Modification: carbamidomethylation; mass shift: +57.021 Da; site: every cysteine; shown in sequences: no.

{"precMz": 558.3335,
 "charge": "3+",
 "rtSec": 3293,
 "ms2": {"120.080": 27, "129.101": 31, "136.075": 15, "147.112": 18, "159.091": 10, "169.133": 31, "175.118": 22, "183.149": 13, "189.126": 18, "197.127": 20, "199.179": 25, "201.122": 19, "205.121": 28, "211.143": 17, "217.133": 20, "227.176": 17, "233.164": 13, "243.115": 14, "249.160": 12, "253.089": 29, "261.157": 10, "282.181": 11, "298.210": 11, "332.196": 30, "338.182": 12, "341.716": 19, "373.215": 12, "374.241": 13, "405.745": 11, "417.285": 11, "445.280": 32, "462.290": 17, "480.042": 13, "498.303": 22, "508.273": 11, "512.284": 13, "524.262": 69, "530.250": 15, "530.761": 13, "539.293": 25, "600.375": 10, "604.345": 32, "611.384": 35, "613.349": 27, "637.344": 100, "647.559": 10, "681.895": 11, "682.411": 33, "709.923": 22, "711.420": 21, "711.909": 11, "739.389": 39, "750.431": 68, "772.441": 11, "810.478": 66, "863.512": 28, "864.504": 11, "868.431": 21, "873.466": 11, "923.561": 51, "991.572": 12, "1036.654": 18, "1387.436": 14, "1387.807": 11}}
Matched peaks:
175.118	y1 +R
338.182	y2 +Y
524.262	y3 +W
637.344	y4 +I
750.431	y5 +L
863.512	y6 +L
991.572	y7 +Q
498.303	b5
611.384	b6 +L
341.716	b7^2 +A
810.478	b8 +Q
405.745	b8^2
923.561	b9 +L
462.290	b9^2
1036.654	b10 +L
199.179	internal LL-28
227.176	internal LL
136.075	imm. Y
159.091	imm. W
Peptide: KGNVVLAQLLIWYR (secure, 99%)
Modifications: none
Molecular formula: C80H129N21O18
Matched intensity: 43%
Cleavages seen: 9 of 13
Observed mass: 1671.979 Da

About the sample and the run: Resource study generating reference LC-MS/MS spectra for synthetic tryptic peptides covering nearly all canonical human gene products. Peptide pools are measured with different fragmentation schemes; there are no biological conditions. Fragmentation was done with HCD. The peptides are synthetic standards.